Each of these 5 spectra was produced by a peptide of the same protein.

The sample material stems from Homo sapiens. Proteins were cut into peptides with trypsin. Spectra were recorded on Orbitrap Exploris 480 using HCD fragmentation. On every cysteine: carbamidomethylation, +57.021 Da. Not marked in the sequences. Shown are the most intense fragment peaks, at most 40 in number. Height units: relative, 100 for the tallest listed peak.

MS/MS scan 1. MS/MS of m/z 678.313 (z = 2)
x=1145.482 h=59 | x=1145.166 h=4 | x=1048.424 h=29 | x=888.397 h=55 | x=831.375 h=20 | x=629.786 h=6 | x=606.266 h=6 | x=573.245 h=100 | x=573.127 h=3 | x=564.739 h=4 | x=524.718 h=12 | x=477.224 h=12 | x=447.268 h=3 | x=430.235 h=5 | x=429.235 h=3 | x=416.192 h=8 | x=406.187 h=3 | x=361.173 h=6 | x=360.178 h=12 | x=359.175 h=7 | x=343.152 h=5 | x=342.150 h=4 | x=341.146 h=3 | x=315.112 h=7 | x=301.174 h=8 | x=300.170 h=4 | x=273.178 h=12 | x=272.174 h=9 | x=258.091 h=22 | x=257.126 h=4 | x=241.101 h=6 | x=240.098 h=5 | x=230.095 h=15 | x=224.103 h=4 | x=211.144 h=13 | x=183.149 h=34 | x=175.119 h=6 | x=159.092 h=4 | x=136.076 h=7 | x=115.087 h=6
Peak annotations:
mz,ion
573.25,y(10) 2+
1145.48,y(10)
888.40,y(8)
183.15,a(2)
1048.42,y(9)
258.09,int. PC
831.38,y(7)
230.10,int. PC-CO
211.14,b(2)
524.72,y(9) 2+
477.22,y(4)
416.19,y(7) 2+
315.11,int. PCG
606.27,y(5)
629.79,y(11) 2+
175.12,y(1)
406.19,y(3)
Best candidate: PLPCGPQEAACR
Assignment confidence: confident, 99%
Also possible: none found

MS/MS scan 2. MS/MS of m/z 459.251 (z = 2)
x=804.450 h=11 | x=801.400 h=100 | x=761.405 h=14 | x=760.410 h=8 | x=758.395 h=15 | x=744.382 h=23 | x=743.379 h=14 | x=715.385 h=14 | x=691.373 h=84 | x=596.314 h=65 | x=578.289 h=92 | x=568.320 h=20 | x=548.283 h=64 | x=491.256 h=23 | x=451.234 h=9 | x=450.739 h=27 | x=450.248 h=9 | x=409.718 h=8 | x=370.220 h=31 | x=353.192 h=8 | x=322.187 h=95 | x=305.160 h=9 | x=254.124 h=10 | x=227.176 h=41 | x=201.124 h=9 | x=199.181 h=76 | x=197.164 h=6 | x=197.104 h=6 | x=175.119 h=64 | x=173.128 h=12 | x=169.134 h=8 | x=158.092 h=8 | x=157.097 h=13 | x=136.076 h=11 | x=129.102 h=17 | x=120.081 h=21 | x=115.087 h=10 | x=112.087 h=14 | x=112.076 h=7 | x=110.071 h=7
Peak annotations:
mz,ion
801.40,y(7)-NH3
322.19,y(2)
596.31,b(6)
175.12,y(1)
548.28,y(4)
370.22,b(4)
450.74,prec-NH3 2+
744.38,y(6)-NH3
120.08,imm F
568.32,a(6)
129.10,a(2)
743.38,b(7)
761.41,y(6)
112.09,imm R-NH3
715.39,a(7)
157.10,b(2)
305.16,y(2)-NH3
451.23,y(3)
450.25,prec-H2O 2+
158.09,y(1)-NH3
409.72,y(7) 2+
353.19,b(4)-NH3
Best candidate: VGGRPEFR
Assignment confidence: confident, 99%
Also possible: none found

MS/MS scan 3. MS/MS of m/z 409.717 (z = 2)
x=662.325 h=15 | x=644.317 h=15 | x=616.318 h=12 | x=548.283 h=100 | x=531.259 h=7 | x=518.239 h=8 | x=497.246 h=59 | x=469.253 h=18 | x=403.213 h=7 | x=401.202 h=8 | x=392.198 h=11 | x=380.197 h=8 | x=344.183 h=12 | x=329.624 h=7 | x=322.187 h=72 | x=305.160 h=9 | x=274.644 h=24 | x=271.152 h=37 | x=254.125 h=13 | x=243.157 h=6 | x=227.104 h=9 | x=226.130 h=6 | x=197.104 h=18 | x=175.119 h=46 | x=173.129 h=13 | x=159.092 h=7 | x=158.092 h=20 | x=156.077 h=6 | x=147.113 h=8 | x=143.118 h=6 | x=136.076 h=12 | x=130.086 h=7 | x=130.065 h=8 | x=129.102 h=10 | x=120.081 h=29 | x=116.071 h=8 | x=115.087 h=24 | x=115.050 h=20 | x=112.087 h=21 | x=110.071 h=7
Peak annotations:
mz,ion
548.28,y(4)
322.19,y(2)
497.25,b(5)
175.12,y(1)
271.15,b(3)
120.08,imm F
274.64,y(4) 2+
112.09,imm R-NH3
115.05,b(2)
158.09,y(1)-NH3
469.25,a(5)
644.32,b(6)
254.13,b(3)-NH3
616.32,a(6)
344.18,y(5)-NH3 2+
305.16,y(2)-NH3
227.10,int. PE
401.20,prec-NH3 2+
531.26,y(4)-NH3
243.16,a(3)
Best candidate: GGRPEFR
Assignment confidence: fairly confident, 85%
Also possible: none found

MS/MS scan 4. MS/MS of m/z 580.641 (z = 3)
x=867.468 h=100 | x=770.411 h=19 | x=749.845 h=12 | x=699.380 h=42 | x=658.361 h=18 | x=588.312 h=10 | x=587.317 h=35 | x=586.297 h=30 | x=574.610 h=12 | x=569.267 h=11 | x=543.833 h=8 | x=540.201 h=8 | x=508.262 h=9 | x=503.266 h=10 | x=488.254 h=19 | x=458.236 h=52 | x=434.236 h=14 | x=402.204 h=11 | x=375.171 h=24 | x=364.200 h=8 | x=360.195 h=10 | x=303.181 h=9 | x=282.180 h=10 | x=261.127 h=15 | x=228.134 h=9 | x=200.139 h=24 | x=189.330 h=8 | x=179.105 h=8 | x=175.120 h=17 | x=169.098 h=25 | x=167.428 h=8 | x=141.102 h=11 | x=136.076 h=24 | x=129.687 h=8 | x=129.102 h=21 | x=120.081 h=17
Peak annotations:
mz,ion
867.47,y(8)
458.24,y(4)
699.38,y(6)
587.32,b(5)
586.30,y(5)
169.10,int. PA
200.14,a(2)
375.17,b(3)
770.41,y(7)
488.25,b(4)
658.36,b(6)
175.12,y(1)
261.13,int. IM[Oxidation]
434.24,y(8) 2+
569.27,y(5)-NH3
141.10,int. PA-CO
360.20,int. M[Oxidation]LV
282.18,int. PAL
228.13,b(2)
Best candidate: NIM[Oxidation]LVASQPALQGPER
Assignment confidence: confident, 99%
Also possible: none found

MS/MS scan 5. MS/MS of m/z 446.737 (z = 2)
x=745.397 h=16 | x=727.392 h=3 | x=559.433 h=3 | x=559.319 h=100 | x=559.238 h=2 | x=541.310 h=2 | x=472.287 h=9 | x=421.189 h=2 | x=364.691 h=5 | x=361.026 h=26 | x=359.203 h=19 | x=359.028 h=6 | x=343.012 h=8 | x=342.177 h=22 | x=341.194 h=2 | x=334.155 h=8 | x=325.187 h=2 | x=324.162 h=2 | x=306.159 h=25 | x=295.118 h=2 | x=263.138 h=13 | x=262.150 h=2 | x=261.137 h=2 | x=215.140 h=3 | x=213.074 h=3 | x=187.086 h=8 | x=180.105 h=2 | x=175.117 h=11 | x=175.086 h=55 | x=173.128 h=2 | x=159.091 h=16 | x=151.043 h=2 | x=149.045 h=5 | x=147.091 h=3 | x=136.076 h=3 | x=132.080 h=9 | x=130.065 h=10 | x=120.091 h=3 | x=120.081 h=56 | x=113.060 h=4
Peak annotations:
mz,ion
559.32,y(5)
120.08,imm F
306.16,a(2)
342.18,y(3)-NH3
359.20,y(3)
745.40,y(6)
159.09,imm W
175.12,y(1)
472.29,y(4)
334.16,b(2)
364.69,y(6)-NH3 2+
727.39,y(6)-H2O
541.31,y(5)-H2O
341.19,y(3)-H2O
262.15,y(2)
421.19,b(3)
Best candidate: FWSLPSR
Assignment confidence: confident, 99%
Also possible: none found

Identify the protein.
Basement membrane-specific heparan sulfate proteoglycan core protein (HSPG2, P98160).